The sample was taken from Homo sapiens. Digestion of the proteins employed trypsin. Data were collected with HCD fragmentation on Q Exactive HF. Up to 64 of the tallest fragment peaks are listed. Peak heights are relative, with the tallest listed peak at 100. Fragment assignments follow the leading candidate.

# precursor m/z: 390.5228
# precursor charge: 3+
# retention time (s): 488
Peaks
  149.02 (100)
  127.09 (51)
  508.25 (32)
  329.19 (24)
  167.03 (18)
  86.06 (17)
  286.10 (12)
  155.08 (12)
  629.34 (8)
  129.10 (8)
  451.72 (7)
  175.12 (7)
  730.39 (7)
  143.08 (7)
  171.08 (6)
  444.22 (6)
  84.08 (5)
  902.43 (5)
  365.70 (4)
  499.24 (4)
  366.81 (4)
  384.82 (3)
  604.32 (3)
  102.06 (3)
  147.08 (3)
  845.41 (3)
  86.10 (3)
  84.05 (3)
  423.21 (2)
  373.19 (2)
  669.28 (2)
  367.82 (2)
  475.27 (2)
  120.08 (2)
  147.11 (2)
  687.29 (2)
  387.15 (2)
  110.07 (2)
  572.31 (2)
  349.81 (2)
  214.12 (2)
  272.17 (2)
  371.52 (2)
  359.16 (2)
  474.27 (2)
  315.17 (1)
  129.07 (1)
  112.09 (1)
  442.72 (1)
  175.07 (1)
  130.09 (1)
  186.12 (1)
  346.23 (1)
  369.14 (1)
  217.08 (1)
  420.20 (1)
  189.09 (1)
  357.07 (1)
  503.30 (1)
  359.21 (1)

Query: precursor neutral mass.
With 1.00728 as the proton mass, (m/z − 1.00728) × 3 = 1168.547 Da.

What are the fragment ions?
175.12 -> y1, 272.17 -> y2, 329.19 -> y3, 444.22 -> y4, 572.31 -> y5, 629.34 -> y6, 315.17 -> y6 2+, 730.39 -> y7, 365.70 -> y7 2+, 845.41 -> y8, 423.21 -> y8 2+, 902.43 -> y9, 451.72 -> y9 2+, 508.25 -> y10 2+, 371.52 -> y11 3+, 155.08 -> b2, 442.72 -> y9-H2O 2+, 499.24 -> y10-H2O 2+, 127.09 -> a2, 143.08 -> internal-P[+15.9949]G-CO, 171.08 -> internal-P[+15.9949]G, 186.12 -> internal-GK, 189.09 -> internal-DT-CO, 217.08 -> internal-DT, 286.10 -> internal-P[+15.9949]GD, 387.15 -> internal-P[+15.9949]GDT, 84.08 -> imm K-NH3, 112.09 -> imm R-NH3

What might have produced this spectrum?
GPP[+15.9949]GDTGKDGPR (90%)